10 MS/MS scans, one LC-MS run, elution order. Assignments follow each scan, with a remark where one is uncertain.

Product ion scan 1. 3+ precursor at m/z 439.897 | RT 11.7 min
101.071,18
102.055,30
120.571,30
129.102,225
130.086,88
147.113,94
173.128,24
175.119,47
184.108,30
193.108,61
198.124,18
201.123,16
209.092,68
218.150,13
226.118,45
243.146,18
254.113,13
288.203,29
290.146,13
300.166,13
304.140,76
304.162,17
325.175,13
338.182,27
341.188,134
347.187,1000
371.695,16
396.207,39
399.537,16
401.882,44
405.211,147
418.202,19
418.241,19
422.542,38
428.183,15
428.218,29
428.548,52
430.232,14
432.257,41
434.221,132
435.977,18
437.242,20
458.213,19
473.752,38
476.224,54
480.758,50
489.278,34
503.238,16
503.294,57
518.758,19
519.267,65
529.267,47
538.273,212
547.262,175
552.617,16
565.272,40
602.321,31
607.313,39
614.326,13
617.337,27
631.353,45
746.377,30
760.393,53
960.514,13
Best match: unassigned

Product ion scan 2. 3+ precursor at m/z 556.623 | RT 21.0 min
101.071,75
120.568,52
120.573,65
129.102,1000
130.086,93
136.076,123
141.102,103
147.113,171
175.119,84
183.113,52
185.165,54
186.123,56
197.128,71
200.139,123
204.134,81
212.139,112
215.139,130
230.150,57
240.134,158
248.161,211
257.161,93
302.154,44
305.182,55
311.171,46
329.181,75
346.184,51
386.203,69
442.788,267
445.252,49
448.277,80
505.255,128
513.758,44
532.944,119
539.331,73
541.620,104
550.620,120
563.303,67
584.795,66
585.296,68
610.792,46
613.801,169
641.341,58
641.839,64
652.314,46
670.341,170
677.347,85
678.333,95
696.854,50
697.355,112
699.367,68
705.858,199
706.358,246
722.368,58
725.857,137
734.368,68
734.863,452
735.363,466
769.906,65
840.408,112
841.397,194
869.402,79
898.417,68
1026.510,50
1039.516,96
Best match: AKEIAEK(cm)YNDTVTK
Confidence in the match: 0.70
Other contenders: none of these [0.30]
Ions assigned: 129.102 is y1-H2O | 130.086 is y1-NH3 | 136.076 is imm(Y) | 147.113 is y1 | 183.113 is b2-NH3 | 200.139 is b2 | 230.150 is y2-H2O | 248.161 is y2 | 311.171 is b3-H2O | 329.181 is b3 | 448.277 is y4 | 513.758 is y8²⁺ | 532.944 is y13³⁺ | 550.620 is parent-H2O³⁺ | 563.303 is y5 | 610.792 is b10²⁺ | 613.801 is y10²⁺ | 652.314 is b11-H2O²⁺ | 670.341 is y11²⁺ | 677.347 is y6 | 725.857 is y12-H2O²⁺ | 734.863 is y12²⁺ | 735.363 is y12²⁺ isotope | 840.408 is y7 | 1026.510 is y8

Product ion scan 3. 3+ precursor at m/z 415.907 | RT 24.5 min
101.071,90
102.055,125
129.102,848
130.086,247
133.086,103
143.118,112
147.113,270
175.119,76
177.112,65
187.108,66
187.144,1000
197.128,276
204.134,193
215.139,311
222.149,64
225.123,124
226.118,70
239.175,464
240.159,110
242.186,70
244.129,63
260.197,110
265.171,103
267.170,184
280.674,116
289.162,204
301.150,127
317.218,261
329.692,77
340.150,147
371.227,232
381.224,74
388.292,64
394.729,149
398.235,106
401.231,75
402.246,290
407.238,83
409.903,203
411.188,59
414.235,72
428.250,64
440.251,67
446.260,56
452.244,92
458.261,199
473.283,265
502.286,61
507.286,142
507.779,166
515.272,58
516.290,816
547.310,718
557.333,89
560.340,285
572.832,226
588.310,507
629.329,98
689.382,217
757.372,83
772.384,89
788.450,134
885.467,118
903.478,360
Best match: TLKDVED(cam)KIK
Confidence in the match: 0.75
Other contenders: TLKDVEDK(cam)IK [0.10]
Localization is not certain.
Protein: Mitotic chromosome and X-chromosome-associated protein mix-1 (mix-1, Q09591)
Ions assigned under the best match: 102.055 is imm(E) | 129.102 is y1-H2O | 130.086 is y1-NH3 | 147.113 is y1 | 187.144 is a2 | 197.128 is b2-H2O | 215.139 is b2 | 242.186 is y2-H2O | 244.129 is internal-KD | 260.197 is y2 | 280.674 is y4²⁺ | 301.150 is internal-D(cam)K | 388.292 is y3 | 394.729 is y6²⁺ | 409.903 is parent-H2O³⁺ | 414.235 is internal-D(cam)KI | 440.251 is b4-H2O | 452.244 is y7²⁺ | 458.261 is b4 | 507.286 is y8-H2O²⁺ | 507.779 is y8-NH3²⁺ | 516.290 is y8²⁺ | 557.333 is b5 | 560.340 is y4 | 572.832 is y9²⁺ | 689.382 is y5 | 788.450 is y6 | 885.467 is y7-H2O | 903.478 is y7

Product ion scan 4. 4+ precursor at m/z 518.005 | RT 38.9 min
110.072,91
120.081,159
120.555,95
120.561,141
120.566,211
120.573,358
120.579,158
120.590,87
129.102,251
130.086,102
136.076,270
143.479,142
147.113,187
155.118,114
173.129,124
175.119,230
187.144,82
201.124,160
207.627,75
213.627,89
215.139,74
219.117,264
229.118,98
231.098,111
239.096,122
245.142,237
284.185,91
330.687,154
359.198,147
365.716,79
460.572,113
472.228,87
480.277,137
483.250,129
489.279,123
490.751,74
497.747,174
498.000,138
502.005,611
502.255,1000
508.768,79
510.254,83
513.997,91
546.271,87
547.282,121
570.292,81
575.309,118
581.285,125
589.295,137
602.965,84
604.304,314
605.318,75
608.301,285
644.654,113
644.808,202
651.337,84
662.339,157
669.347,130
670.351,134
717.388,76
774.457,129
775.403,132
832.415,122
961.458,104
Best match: M(ox)VNYREVTVEDLDEK(cam)R
Confidence in the match: 0.50
Other contenders: M(ox)VNYREVTVEDLDE(cam)KR [0.20]; none of these [0.30]
Localization is not certain.
Ions assigned under the best match: 136.076 is imm(Y) | 175.119 is y1 | 219.117 is a2 | 245.142 is y3²⁺ | 359.198 is y5²⁺ | 472.228 is y7-H2O²⁺ | 489.279 is y3 | 502.005 is parent-CH4SO⁴⁺ | 502.255 is parent-CH4SO⁴⁺ isotope | 570.292 is y13³⁺ | 581.285 is y9²⁺ | 604.304 is y4 | 608.301 is y14³⁺ | 717.388 is y5 | 832.415 is y6 | 961.458 is y7

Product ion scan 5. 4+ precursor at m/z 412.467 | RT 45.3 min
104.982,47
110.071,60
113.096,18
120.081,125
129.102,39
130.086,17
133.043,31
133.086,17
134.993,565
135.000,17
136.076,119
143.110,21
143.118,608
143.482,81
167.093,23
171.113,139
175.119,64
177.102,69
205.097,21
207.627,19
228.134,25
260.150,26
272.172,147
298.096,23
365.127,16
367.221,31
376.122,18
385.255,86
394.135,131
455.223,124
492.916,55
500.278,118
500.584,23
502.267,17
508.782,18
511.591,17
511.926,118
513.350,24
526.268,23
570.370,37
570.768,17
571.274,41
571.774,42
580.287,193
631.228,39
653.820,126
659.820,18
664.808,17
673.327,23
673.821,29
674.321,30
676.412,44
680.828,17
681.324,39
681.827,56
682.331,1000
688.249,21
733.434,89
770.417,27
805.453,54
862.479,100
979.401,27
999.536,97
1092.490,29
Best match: IGIGFC(cam)HEYK(cam)LPR
Confidence in the match: 0.65
Other contenders: IGIGFC(cam)H(cam)EYKLPR [0.05]; none of these [0.30]
Localization is not certain.
Ions assigned under the best match: 110.071 is imm(H) | 120.081 is imm(F) | 133.043 is imm(C(cam)) | 136.076 is imm(Y) | 143.118 is a2 | 171.113 is b2 | 175.119 is y1 | 177.102 is internal-GF-CO | 205.097 is internal-GF | 228.134 is internal-GIG | 272.172 is y2 | 298.096 is internal-C(cam)H | 365.127 is internal-GFC(cam) | 367.221 is y5²⁺ | 385.255 is y3 | 455.223 is y10³⁺ | 492.916 is y11³⁺ | 511.926 is y12³⁺ | 570.370 is y4 | 571.774 is y8-NH3²⁺ | 580.287 is y8²⁺ | 653.820 is y9²⁺ | 673.327 is y10-H2O²⁺ | 673.821 is y10-NH3²⁺ | 674.321 is y10-NH3²⁺ isotope | 682.331 is y10²⁺ | 733.434 is y5 | 862.479 is y6 | 999.536 is y7

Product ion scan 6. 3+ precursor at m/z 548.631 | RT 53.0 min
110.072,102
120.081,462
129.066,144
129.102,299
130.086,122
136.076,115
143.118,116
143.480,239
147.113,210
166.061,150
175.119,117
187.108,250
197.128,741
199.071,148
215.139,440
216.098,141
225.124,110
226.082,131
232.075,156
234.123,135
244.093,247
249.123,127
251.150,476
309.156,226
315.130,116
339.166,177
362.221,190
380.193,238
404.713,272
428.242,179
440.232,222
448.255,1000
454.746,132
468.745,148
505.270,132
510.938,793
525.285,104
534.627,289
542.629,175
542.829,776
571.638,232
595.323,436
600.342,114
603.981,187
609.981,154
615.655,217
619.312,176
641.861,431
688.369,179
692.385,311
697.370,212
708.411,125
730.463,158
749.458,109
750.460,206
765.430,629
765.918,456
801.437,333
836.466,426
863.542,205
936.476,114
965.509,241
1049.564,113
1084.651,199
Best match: LHELK(cm)EAGLFPGFK
Confidence in the match: 0.75
Other contenders: none of these [0.25]
Ions assigned: 110.072 is imm(H) | 120.081 is imm(F) | 129.102 is y1-H2O | 130.086 is y1-NH3 | 147.113 is y1 | 251.150 is b2 | 380.193 is b3 | 404.713 is b6²⁺ | 440.232 is b7²⁺ | 448.255 is y4 | 468.745 is b8²⁺ | 510.938 is y13³⁺ | 525.285 is b9²⁺ | 542.629 is parent-H2O³⁺ | 595.323 is y5 | 688.369 is y12-H2O²⁺ | 697.370 is y12²⁺ | 708.411 is y6 | 765.430 is y7 | 836.466 is y8 | 936.476 is b8 | 965.509 is y9 | 1049.564 is b9

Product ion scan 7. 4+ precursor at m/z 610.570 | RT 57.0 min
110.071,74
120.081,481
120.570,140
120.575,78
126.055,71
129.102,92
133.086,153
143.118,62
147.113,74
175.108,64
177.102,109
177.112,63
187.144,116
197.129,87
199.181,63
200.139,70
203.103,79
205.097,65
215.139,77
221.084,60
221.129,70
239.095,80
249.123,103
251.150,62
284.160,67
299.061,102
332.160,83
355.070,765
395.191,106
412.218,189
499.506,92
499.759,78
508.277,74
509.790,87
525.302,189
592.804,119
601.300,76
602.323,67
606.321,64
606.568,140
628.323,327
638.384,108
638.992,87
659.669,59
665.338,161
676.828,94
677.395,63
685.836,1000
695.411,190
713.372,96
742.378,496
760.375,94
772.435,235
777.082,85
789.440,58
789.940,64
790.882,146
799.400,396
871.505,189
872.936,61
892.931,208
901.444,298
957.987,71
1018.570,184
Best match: (ac)-QLQLLGFNIDADTEKREHAAK
Confidence in the match: 0.80
Other contenders: none of these [0.20]
Ions assigned: 110.071 is imm(H) | 120.081 is imm(F) | 129.102 is y1-H2O | 147.113 is y1 | 177.102 is internal-GF-CO | 200.139 is y2-H2O | 205.097 is internal-GF | 284.160 is b2 | 395.191 is b3-NH3 | 412.218 is b3 | 508.277 is b4-NH3 | 525.302 is b4 | 592.804 is y10²⁺ | 601.300 is y16³⁺ | 628.323 is y11²⁺ | 638.384 is b5 | 638.992 is y17³⁺ | 676.828 is y12-H2O²⁺ | 677.395 is b6-H2O | 685.836 is y12²⁺ | 695.411 is b6 | 742.378 is y13²⁺ | 790.882 is y14-NH3²⁺ | 799.400 is y14²⁺ | 872.936 is y15²⁺ | 892.931 is y16-NH3²⁺ | 901.444 is y16²⁺ | 957.987 is y17²⁺

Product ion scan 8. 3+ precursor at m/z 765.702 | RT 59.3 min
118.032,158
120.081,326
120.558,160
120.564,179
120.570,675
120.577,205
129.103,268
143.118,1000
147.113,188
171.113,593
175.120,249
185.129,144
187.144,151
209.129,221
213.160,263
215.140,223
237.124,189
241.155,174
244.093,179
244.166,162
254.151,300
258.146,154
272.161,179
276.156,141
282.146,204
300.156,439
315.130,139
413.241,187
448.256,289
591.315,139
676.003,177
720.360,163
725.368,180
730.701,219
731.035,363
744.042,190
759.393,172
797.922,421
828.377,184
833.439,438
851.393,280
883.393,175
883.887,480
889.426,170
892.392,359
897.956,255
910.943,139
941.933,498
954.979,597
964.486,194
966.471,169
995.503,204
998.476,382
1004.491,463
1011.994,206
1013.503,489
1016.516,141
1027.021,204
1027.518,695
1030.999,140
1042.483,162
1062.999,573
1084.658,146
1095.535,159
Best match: AVELVQM(ox)DEDK(cam)LMEAMIEK
Confidence in the match: 0.35
Other contenders: AVELVQM(ox)DED(cam)KLMEAMIEK [0.15]; AVELVQM(ox)D(cam)EDKLMEAMIEK [0.10]; AVELVQM(ox)DE(cam)DKLMEAMIEK [0.10]; none of these [0.30]
Localization is not certain.
Ions assigned under the best match: 129.103 is y1-H2O | 143.118 is a2 | 147.113 is y1 | 171.113 is b2 | 258.146 is y2-H2O | 272.161 is a3 | 276.156 is y2 | 282.146 is b3-H2O | 300.156 is b3 | 413.241 is b4 | 591.315 is y5 | 720.360 is y6 | 828.377 is y13²⁺ | 851.393 is y7 | 883.393 is y14-H2O²⁺ | 883.887 is y14-NH3²⁺ | 892.392 is y14²⁺ | 941.933 is y15²⁺ | 964.486 is y8 | 966.471 is y16-CH4SO²⁺ | 998.476 is y16²⁺ | 1030.999 is y17-CH4SO²⁺ | 1062.999 is y17²⁺

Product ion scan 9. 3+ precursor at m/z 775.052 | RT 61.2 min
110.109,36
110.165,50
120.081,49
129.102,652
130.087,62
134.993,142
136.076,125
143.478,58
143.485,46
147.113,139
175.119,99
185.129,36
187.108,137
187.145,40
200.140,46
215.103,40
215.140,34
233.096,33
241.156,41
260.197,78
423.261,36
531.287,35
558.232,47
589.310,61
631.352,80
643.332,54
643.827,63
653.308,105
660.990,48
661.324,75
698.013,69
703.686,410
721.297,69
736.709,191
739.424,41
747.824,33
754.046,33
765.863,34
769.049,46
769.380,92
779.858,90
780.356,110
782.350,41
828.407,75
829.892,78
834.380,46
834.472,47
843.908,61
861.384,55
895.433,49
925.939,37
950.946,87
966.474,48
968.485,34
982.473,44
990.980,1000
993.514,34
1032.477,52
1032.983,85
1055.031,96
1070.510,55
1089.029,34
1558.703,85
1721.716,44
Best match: DVKPM(diox)SQQFRDFFIEYLK
Confidence in the match: 0.35
Other contenders: none of these [0.65]
Ions assigned: 120.081 is imm(F) | 129.102 is y1-H2O | 130.087 is y1-NH3 | 136.076 is imm(Y) | 147.113 is y1 | 187.108 is a2 | 215.103 is b2 | 260.197 is y2 | 423.261 is y3 | 660.990 is y15³⁺ | 661.324 is y15³⁺ isotope | 703.686 is y16³⁺ | 736.709 is y17³⁺ | 769.049 is parent-H2O³⁺ | 769.380 is parent-NH3³⁺ | 829.892 is b13²⁺ | 950.946 is b15²⁺ | 982.473 is y15-NH3²⁺ | 990.980 is y15²⁺ | 1032.477 is b16²⁺ | 1032.983 is b16²⁺ isotope | 1055.031 is y16²⁺ | 1089.029 is b17²⁺

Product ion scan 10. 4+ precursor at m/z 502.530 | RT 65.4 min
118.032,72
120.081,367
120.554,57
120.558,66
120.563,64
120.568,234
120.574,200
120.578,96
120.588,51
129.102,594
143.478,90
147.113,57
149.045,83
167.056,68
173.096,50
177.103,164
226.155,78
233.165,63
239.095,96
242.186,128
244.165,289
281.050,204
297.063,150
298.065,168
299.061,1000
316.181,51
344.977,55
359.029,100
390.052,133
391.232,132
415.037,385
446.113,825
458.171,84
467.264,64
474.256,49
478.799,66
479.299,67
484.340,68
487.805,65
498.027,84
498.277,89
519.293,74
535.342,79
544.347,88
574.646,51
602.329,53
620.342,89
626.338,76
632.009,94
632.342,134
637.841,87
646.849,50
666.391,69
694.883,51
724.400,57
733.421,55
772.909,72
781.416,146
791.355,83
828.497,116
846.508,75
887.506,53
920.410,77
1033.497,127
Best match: IKGFDDD(-h2o)FIKLLTQFPK
Confidence in the match: 0.60
Other contenders: IKGFD(-h2o)DDFIKLLTQFPK [0.10]; IKGFDD(-h2o)DFIKLLTQFPK [0.10]; none of these [0.20]
Localization is not certain.
Ions assigned under the best match: 120.081 is imm(F) | 129.102 is y1-H2O | 147.113 is y1 | 226.155 is y2-H2O | 242.186 is b2 | 244.165 is y2 | 391.232 is y3 | 474.256 is y16⁴⁺ | 478.799 is y8-H2O²⁺ | 479.299 is y8-H2O²⁺ isotope | 487.805 is y8²⁺ | 498.027 is parent-H2O⁴⁺ | 498.277 is parent-NH3⁴⁺ | 519.293 is y4 | 535.342 is y9-H2O²⁺ | 544.347 is y9²⁺ | 602.329 is y5-H2O | 620.342 is y5 | 632.009 is y16³⁺ | 632.342 is y16³⁺ isotope | 637.841 is b11²⁺ | 666.391 is y11²⁺ | 733.421 is y6 | 772.909 is y13-NH3²⁺ | 781.416 is y13²⁺ | 828.497 is y7-H2O | 846.508 is y7 | 920.410 is b8 | 1033.497 is b9

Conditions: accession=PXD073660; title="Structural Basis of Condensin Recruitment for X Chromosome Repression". The biological source of the sample is Caenorhabditis elegans. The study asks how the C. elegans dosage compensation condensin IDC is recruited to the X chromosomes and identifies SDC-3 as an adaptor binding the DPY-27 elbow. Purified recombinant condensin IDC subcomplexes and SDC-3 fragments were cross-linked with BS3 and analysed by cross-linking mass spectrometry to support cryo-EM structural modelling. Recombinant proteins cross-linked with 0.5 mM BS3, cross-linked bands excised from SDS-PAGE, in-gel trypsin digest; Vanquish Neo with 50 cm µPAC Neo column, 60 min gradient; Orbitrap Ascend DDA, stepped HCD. Digestion enzyme: trypsin. Analysis was carried out on Orbitrap Ascend.